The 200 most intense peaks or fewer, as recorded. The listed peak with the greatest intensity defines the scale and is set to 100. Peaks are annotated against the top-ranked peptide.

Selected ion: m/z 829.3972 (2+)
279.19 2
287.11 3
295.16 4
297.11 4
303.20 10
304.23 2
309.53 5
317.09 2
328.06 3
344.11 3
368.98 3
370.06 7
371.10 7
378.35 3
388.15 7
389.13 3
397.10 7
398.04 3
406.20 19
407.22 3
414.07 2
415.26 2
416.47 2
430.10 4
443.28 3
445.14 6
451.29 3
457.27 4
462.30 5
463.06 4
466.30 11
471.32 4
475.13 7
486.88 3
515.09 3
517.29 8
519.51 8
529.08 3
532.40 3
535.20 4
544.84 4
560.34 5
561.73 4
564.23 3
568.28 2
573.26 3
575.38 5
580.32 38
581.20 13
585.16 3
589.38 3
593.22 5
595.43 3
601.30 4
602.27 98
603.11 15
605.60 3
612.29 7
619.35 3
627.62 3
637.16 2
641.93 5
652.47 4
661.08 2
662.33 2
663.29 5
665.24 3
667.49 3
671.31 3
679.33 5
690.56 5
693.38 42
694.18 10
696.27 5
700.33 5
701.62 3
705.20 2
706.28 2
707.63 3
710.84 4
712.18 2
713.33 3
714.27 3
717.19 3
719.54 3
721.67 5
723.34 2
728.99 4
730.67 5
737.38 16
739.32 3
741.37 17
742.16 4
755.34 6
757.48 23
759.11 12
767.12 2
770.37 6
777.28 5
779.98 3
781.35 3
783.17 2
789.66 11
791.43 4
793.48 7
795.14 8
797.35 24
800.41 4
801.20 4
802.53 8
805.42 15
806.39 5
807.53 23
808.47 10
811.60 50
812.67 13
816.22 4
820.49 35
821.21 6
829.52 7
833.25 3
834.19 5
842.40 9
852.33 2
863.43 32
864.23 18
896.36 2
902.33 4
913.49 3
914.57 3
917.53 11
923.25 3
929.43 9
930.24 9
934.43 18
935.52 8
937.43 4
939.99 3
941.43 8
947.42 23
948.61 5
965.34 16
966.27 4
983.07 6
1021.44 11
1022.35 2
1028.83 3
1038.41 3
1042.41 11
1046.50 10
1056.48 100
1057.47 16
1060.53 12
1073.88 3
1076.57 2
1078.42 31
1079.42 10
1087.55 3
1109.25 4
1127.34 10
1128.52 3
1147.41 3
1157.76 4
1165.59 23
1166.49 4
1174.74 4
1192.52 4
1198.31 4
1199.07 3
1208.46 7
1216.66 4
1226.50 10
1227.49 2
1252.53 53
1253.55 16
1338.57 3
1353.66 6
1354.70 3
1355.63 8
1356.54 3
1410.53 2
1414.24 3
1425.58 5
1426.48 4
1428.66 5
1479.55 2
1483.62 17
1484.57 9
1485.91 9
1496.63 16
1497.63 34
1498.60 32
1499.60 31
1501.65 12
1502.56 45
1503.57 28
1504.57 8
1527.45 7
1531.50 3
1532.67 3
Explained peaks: {"602.27": "y5", "917.53": "y8", "1046.50": "y9", "1252.53": "y11", "406.20": "b1", "612.29": "b3", "741.37": "b4", "842.40": "b5", "941.43": "b6", "1056.48": "b7", "1127.34": "b8", "1226.50": "b9", "1483.62": "b11", "287.11": "y2-17", "700.33": "y6-17", "723.34": "b4-18", "1038.41": "b7-18", "713.33": "a4", "820.49": "prec-18(2+)", "407.22": "b1 M+1", "603.11": "y5 M+1", "1057.47": "b7 M+1", "1128.52": "b8 M+1", "1227.49": "b9 M+1", "1253.55": "y11 M+1", "1484.57": "b11 M+1"}
Assignment: [TMTpro]-TGC[Methylthio]ETVDAVQER (prob. 0.99)
Molecular formula: C60[13C]7H113N17[15N]2O25S2; Error: +1.6 ppm; Bonds covered: 9 of 11; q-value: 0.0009; Protein match: SUN domain-containing protein 1 (SUN1, O94901); Residues: 497-508; Protein's organism: Homo sapiens

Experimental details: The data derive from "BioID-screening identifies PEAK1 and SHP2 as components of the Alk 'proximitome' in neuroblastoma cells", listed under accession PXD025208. Organism: Homo sapiens. The study used BioID proximity labelling to identify proteins near the receptor tyrosine kinase ALK in neuroblastoma cells. Cells expressing inducible ALK-BirA* fusions were stimulated with ALKAL ligands with or without the ALK inhibitor lorlatinib. Biotinylated proteins were pulled down and quantified by TMT multiplexing. Sample conditions: strain: neuroblastoma cell line expressing inducible ALK-BirA*; material: cells; extract: streptavidin pull-down of biotinylated proteins. Protein cleavage by trypsin. The instrument in this experiment was Orbitrap Fusion Lumos; ions were fragmented by CID. Fragment masses are of low resolution, good to about 0.5 m/z.